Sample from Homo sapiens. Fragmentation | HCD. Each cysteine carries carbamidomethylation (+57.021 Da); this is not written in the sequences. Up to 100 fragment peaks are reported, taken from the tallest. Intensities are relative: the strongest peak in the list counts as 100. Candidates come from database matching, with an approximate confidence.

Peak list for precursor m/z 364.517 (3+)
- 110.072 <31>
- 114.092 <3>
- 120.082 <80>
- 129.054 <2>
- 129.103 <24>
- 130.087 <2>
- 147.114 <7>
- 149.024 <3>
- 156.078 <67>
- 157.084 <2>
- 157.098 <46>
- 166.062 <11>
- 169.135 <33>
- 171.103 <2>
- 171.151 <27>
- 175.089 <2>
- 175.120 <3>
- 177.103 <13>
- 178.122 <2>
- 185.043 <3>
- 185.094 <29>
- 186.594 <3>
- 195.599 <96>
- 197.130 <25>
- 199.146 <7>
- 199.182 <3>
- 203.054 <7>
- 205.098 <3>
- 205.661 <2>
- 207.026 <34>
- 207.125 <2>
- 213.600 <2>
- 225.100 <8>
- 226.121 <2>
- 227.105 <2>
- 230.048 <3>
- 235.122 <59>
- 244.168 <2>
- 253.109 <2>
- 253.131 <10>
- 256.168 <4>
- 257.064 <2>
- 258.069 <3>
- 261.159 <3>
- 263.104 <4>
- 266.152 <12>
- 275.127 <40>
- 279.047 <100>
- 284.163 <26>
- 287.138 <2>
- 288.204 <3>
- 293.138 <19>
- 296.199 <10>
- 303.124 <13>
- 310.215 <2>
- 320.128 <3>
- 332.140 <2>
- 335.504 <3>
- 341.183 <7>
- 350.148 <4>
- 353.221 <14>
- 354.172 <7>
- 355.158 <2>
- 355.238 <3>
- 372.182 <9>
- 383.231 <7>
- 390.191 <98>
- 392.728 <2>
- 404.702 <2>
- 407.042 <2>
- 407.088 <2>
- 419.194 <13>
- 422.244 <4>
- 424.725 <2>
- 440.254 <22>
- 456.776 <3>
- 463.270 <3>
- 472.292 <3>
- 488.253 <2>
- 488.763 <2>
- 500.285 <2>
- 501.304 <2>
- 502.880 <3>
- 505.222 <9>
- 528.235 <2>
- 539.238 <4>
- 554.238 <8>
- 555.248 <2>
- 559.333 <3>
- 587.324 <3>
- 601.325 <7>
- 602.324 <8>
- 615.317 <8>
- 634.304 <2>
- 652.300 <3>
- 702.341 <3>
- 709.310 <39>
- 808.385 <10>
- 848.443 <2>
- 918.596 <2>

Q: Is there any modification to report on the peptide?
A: No.

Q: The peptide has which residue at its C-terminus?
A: Histidine, symbol H.

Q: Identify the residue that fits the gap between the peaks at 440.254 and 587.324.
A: The interval measures 147.070 and matches phenylalanine (F), residue mass 147.068.

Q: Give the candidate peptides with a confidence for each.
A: SPVVGFDPHH
Confidence in the match: high

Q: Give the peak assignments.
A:
390.191: y3
195.599: y3 2+
120.082: immonium F
156.078: y1
235.122: int. PH
157.098: a2
275.127: y2-H2O
709.310: y6
169.135: int. PV-CO
110.072: immonium H
185.094: b2
171.151: int. VV-CO
284.163: b3
197.130: int. PV
440.254: b5
293.138: y2
353.221: int. PVVG
177.103: int. GF-CO
419.194: int. VGFD
266.152: b3-H2O
808.385: y7
296.199: int. PVV
372.182: y3-H2O
505.222: y4
615.317: int. PVVGFD
199.146: int. VV
383.231: b4
263.104: int. FD
350.148: int. DPH
256.168: a3
422.244: b5-H2O
205.098: int. GF
587.324: b6
335.504: y9 3+
320.128: int. GFD
355.238: a4
207.125: int. PH-CO
355.158: y6 2+
157.084: y1 isotope